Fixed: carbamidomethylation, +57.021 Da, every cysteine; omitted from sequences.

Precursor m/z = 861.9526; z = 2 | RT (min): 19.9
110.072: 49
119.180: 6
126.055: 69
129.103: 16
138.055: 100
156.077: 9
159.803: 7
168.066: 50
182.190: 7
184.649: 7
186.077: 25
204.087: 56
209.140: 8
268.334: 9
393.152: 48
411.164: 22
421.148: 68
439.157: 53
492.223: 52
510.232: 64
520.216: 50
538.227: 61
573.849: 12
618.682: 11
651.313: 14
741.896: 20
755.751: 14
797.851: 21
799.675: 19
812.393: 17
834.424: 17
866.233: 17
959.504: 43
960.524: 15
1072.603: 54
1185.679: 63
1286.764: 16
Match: EGDHVIIGQCR[Methyl]PLSK, probability 35%
Peaks accounted for:
110.072: 49 = imm. H
119.180: 6 = ?
126.055: 69 = ?
129.103: 16 = y1-H2O
138.055: 100 = ?
156.077: 9 = ?
159.803: 7 = ?
168.066: 50 = ?
182.190: 7 = ?
184.649: 7 = ?
186.077: 25 = ?
204.087: 56 = ?
209.140: 8 = ?
268.334: 9 = ?
393.152: 48 = ?
411.164: 22 = a4
421.148: 68 = b4-H2O
439.157: 53 = b4
492.223: 52 = ?
510.232: 64 = a5
520.216: 50 = b5-H2O
538.227: 61 = b5
573.849: 12 = ?
618.682: 11 = ?
651.313: 14 = b6
741.896: 20 = ?
755.751: 14 = ?
797.851: 21 = ?
799.675: 19 = ?
812.393: 17 = ?
834.424: 17 = ?
866.233: 17 = ?
959.504: 43 = y8
960.524: 15 = ?
1072.603: 54 = y9
1185.679: 63 = y10
1286.764: 16 = ?

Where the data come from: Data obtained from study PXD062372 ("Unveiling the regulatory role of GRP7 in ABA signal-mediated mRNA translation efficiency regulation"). The biological material was derived from Arabidopsis thaliana. Sample conditions: material: seedlings, 3 days old; strain: Col-0; genotype: pACTIN2::FLAG-eL18y transgenic; extract: anti-FLAG immunoprecipitate; method: in-gel digest, nanoLC-MS/MS Q Exactive. Enzymatic digestion was performed using trypsin. Ions fragmented via HCD.